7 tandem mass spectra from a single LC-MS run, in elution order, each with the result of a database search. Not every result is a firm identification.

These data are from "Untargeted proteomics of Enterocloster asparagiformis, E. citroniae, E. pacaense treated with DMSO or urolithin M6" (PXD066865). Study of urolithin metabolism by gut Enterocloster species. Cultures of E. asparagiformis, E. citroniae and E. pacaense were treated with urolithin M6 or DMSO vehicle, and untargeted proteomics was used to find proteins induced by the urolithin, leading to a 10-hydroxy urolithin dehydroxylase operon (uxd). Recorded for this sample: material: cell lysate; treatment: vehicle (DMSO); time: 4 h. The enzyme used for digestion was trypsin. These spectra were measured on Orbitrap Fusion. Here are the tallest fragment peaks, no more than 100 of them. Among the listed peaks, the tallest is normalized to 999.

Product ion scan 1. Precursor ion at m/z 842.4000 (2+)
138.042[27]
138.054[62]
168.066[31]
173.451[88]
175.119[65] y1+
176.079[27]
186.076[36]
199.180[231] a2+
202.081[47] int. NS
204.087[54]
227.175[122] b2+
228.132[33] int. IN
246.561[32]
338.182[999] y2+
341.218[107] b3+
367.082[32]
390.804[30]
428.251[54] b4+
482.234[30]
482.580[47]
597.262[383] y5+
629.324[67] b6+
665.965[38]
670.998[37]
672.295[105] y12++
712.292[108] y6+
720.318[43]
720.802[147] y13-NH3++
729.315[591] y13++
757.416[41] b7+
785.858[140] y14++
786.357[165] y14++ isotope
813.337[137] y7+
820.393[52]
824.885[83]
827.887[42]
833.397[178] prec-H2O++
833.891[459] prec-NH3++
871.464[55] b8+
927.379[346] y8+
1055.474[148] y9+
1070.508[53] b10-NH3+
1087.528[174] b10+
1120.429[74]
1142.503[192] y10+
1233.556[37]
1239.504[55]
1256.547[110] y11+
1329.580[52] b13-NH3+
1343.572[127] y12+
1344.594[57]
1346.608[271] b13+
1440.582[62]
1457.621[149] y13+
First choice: IINSNSKNTDGSDYR
Probability correct: 99%
Calculated mass: 1682.7860 Da
Organism: Enterocloster citroniae
Neutral mass: 1682.785 Da

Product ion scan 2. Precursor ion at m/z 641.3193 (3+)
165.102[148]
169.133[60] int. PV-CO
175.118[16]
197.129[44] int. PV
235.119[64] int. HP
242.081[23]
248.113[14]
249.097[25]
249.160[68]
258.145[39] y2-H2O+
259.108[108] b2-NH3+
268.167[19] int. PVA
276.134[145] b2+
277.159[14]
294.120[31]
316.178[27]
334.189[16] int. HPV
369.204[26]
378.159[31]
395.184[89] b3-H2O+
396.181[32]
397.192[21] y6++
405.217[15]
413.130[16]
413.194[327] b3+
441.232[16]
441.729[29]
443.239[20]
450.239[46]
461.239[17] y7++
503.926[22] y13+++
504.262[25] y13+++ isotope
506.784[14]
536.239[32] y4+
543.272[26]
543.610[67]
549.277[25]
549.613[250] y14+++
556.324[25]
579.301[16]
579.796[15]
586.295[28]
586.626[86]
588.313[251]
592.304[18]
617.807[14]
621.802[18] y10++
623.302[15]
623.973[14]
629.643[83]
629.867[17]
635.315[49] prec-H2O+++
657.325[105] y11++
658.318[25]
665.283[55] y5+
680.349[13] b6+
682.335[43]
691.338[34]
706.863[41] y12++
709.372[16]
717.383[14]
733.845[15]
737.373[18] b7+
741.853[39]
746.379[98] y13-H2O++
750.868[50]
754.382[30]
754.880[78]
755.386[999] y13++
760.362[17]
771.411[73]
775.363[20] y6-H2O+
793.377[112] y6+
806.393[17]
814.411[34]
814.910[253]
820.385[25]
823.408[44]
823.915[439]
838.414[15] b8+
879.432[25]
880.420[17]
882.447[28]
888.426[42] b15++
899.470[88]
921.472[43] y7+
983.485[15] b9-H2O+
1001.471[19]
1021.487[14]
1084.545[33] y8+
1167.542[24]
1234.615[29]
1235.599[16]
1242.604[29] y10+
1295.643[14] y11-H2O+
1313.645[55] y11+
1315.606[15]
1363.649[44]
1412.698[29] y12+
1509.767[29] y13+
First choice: FQHPVAGTYKKEC[+58.0055]VEK
Probability correct: 90%
Neutral mass: 1920.936 Da

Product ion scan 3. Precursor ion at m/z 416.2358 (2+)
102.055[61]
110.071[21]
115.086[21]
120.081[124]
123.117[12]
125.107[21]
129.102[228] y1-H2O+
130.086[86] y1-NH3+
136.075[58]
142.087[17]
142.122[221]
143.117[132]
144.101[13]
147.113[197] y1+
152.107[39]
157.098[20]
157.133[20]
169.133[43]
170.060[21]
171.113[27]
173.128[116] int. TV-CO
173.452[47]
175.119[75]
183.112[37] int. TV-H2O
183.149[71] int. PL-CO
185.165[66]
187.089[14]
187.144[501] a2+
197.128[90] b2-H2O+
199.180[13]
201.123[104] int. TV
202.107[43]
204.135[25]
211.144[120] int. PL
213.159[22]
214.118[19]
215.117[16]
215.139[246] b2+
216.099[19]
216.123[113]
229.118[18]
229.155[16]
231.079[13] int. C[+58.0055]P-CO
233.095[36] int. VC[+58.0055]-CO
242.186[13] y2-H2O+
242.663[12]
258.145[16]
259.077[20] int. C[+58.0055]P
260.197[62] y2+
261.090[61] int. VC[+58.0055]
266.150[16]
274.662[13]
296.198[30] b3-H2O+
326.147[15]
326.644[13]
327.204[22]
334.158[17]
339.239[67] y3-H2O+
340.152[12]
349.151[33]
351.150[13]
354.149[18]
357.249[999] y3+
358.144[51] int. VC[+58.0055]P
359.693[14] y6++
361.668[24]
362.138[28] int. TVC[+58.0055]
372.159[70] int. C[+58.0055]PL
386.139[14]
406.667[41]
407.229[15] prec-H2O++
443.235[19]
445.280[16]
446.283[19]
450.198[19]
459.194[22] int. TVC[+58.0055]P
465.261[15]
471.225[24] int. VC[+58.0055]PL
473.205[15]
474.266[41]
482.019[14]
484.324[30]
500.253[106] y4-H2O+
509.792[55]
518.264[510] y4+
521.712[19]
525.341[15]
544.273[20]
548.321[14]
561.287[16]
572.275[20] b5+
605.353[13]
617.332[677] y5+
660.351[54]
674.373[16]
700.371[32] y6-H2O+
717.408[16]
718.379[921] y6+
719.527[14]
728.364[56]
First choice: ITVC[+58.0055]PLK
Probability correct: 90%
Organism: [Clostridium] asparagiforme
Neutral mass: 830.457 Da

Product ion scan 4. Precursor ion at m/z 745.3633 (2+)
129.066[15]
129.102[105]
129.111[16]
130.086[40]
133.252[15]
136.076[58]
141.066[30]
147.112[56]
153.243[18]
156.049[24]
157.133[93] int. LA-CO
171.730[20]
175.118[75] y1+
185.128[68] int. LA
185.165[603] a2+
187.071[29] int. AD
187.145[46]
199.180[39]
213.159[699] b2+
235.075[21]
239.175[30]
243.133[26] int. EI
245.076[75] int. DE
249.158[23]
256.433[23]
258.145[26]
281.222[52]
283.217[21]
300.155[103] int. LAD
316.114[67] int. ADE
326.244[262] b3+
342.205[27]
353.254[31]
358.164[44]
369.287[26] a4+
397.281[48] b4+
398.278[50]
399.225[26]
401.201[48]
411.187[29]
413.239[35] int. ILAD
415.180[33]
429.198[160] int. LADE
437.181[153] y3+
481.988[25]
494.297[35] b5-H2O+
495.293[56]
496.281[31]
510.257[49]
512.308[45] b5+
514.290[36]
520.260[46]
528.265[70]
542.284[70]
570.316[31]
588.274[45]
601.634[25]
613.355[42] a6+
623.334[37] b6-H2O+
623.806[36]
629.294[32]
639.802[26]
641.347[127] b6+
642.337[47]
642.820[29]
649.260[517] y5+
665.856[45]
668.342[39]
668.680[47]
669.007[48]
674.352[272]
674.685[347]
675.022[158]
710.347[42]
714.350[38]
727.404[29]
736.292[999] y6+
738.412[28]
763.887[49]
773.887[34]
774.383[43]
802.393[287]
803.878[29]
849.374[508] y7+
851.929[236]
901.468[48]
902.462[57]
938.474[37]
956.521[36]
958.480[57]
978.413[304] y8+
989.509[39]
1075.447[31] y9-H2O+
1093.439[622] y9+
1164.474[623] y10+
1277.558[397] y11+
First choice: VILADEISPDTC[+58.0055]R
Probability correct: 90%
Neutral mass: 1488.712 Da

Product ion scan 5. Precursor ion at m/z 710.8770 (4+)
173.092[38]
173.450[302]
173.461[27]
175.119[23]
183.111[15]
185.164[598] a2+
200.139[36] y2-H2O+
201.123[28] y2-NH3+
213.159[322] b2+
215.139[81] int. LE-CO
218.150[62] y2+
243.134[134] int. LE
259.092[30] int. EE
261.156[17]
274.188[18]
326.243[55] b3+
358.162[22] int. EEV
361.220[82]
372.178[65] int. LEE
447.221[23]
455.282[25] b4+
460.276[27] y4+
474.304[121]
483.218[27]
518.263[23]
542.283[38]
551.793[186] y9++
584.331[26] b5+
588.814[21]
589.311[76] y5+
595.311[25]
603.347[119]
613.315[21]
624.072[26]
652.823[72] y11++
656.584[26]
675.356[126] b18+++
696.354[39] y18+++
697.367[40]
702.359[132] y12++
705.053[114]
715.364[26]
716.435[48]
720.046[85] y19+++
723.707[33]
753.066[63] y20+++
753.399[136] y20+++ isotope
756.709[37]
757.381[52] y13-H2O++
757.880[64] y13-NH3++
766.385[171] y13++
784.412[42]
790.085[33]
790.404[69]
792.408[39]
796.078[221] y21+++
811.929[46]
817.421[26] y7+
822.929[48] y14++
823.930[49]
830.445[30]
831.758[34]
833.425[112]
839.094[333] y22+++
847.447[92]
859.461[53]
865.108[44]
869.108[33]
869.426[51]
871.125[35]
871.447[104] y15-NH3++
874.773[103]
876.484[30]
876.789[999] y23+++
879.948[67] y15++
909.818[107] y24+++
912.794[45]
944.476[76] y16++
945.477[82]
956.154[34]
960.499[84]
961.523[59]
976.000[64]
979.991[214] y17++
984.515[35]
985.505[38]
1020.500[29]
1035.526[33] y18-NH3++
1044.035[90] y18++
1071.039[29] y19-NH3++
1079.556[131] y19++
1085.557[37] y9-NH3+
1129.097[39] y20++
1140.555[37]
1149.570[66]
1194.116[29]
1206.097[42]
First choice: LVLEEVAKAENIQVSDERLDEEIAK
Probability correct: 99%
Calculated mass: 2839.4815 Da
Organism: Enterocloster citroniae
Neutral mass: 2839.479 Da

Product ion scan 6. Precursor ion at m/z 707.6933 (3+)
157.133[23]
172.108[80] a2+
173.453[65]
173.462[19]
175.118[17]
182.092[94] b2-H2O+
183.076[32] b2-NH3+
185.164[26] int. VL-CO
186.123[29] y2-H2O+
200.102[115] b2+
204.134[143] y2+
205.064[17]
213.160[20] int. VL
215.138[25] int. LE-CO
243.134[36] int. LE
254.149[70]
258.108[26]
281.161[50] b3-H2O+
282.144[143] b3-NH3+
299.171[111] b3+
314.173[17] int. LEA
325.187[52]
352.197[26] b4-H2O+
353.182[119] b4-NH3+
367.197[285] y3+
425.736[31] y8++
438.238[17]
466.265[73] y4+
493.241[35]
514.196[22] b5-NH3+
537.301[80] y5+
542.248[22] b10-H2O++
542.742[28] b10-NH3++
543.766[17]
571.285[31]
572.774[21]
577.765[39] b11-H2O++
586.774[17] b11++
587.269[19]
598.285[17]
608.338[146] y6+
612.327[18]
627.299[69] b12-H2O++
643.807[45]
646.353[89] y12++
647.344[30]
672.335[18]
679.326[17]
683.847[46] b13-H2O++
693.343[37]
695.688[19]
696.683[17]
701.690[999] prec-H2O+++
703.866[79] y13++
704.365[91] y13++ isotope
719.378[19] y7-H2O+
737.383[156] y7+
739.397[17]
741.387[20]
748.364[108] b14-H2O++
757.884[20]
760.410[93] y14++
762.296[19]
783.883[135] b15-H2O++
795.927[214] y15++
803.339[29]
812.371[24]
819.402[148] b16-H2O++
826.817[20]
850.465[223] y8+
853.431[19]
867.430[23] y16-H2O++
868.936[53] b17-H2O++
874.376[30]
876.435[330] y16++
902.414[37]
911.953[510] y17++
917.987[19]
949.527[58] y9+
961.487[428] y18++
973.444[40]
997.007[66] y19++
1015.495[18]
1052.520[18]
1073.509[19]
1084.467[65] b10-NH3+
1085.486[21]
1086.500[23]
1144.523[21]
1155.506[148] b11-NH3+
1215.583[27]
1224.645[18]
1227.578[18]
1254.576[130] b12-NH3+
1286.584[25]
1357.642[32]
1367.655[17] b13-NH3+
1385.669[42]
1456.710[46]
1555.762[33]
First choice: QAVAC[+58.0055]AIDRDAVLEAAVYGK
Probability correct: 90%
Organism: [Clostridium] asparagiforme
Neutral mass: 2120.058 Da

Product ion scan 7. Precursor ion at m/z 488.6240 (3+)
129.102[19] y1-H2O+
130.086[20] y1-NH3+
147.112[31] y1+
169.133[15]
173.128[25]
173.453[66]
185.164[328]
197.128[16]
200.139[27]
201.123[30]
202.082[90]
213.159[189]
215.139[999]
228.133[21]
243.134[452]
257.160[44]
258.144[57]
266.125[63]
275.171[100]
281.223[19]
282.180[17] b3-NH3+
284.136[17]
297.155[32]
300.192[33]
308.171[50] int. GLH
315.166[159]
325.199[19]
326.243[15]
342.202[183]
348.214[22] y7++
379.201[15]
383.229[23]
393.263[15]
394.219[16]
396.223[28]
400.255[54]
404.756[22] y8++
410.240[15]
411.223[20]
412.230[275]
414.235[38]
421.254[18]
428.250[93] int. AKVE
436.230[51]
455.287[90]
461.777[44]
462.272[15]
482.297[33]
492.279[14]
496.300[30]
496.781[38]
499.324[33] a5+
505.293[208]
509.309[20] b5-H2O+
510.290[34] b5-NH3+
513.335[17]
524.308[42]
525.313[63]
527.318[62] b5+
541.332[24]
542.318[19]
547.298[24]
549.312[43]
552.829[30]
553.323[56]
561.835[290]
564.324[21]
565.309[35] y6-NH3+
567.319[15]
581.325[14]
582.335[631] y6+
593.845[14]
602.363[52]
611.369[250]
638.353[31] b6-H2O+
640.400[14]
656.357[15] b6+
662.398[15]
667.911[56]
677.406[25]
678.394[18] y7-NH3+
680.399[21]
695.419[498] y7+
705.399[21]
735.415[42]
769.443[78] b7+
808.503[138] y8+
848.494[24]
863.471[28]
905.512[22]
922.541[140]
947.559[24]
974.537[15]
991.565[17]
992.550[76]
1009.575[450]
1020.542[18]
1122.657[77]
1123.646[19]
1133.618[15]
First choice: VAKVEELLAGLHGK
Probability correct: 60%
Alternative assignments: VAKEVELLAGLHGK [30%]
Neutral mass: 1462.850 Da